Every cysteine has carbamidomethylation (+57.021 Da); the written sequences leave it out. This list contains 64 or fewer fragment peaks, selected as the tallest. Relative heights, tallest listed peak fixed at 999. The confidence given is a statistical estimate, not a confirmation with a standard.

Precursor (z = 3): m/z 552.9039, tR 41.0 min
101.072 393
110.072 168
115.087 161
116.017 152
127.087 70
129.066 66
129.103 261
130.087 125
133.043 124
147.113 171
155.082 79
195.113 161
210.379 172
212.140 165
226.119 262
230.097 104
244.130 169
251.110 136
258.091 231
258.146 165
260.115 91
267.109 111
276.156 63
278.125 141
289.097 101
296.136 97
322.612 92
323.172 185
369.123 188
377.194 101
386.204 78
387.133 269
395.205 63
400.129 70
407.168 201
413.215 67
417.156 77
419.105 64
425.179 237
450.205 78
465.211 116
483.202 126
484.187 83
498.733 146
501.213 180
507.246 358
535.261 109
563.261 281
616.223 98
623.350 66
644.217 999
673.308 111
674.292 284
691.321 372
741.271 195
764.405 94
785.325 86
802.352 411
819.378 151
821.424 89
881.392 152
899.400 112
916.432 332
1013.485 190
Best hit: CPQ(deam)PCPPQQCQQK
Certainty: 0.99
Other contenders: none close
PTMs: deamidation on Q3
Chemical formula: C66H105N21O23S3
Theoretical neutral mass: 1655.6854 Da
Bond coverage: 9 of 12
Residues whose order the peaks leave open: C1-P2, C10-Q12
Assignments: y1 = 147.113; y4 = 563.261; y5 = 691.321; y6 = 819.378; y7 = 916.432; y8 = 1013.485; y8^2 = 507.246; b2 = 258.091; b3 = 387.133; b4 = 484.187; b5 = 644.217; b6 = 741.271; y1-H2O = 129.103; y1-NH3 = 130.087; y2-NH3 = 258.146; y3-NH3 = 386.204; y5-NH3 = 674.292; y6-NH3 = 802.352; y7-NH3 = 899.400; y7-NH3^2 = 450.205; y8-NH3^2 = 498.733; b3-H2O = 369.123; a1 = 133.043; a2 = 230.097; a5 = 616.223; internal PP = 195.113; internal PQ = 226.119; internal QC = 289.097; internal PPQ = 323.172; internal QQC = 417.156; internal CPPQ = 483.202; imm. Q = 101.072

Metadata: Taxonomy: Homo sapiens. Recorded for this sample: material: stimulated saliva; extract: LysC and trypsin digest; method: nano-LC C18 reversed phase, Q Exactive HF, top12 DDA HCD. The proteins underwent trypsin digestion. The experiment used HCD for fragmentation.